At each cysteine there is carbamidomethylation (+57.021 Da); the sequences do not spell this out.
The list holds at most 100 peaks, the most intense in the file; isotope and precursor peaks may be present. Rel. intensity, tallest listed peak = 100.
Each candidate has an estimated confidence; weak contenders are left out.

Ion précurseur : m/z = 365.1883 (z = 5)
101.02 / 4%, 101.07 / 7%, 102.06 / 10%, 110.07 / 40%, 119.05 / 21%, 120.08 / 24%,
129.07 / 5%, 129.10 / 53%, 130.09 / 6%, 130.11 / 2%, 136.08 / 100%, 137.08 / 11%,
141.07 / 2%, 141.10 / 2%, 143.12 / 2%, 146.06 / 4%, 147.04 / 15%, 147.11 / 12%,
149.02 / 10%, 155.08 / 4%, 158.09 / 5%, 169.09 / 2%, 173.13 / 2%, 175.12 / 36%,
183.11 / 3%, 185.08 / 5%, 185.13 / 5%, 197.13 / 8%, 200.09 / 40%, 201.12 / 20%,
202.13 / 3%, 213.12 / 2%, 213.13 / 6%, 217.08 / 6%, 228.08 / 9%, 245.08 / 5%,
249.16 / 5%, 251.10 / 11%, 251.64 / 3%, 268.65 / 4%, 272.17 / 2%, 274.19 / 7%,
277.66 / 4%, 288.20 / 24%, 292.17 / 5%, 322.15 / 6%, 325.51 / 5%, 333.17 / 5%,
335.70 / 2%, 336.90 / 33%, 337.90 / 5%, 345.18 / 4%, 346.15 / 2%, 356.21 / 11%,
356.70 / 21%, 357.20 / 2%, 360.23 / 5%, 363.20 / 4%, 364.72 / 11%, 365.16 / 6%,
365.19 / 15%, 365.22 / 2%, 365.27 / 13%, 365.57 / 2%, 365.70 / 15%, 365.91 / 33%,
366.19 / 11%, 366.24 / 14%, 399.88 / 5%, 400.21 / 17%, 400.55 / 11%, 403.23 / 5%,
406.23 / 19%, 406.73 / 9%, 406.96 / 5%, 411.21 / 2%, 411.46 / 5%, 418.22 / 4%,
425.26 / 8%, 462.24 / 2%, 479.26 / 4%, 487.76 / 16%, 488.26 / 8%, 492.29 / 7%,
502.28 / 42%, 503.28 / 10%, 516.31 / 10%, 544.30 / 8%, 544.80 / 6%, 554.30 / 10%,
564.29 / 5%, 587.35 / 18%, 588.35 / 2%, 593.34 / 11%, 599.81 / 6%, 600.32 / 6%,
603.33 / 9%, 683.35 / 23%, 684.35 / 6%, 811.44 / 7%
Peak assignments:
| m/z | ion |
|---|---|
| 101.07 | imm Q |
| 102.06 | imm E |
| 110.07 | imm H |
| 136.08 | imm Y |
| 137.08 | imm Y M+1 |
| 158.09 | y1-NH3 |
| 175.12 | y1 |
| 213.13 | y3^2 |
| 268.65 | y4-H2O^2 |
| 277.66 | y4^2 |
| 288.20 | y2 |
| 292.17 | b2 |
| 325.51 | y7^3 |
| 333.17 | y5-H2O^2 |
| 363.20 | y8^3 |
| 406.23 | y6^2 |
| 406.73 | y6^2 M+1 |
| 425.26 | y3 |
| 487.76 | y7^2 |
| 488.26 | y7^2 M+1 |
| 544.30 | y8^2 |
| 544.80 | y8^2 M+1 |
| 554.30 | y4 |
| 599.81 | y9-NH3^2 |
| 600.32 | y9-NH3^2 M+1 |
| 683.35 | y5 |
| 684.35 | y5 M+1 |
| 811.44 | y6 |
Plausible peptides:
- YKDEAQLYKEEHLR 0.99
Molecular formula: C81H124N22O26; Theoretical neutral mass: 1820.9057 Da; Cleavages seen: 9 of 13; Protein: Exocyst complex component 3 (EXOC3, O60645); Organism: Homo sapiens; Neutral mass: 1820.905 Da

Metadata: Taxon: Homo sapiens. Experimental condition: material: bladder tissue; method: LC-MS/MS, Q Exactive HF. Digestion of the proteins employed trypsin. Fragmentation by HCD.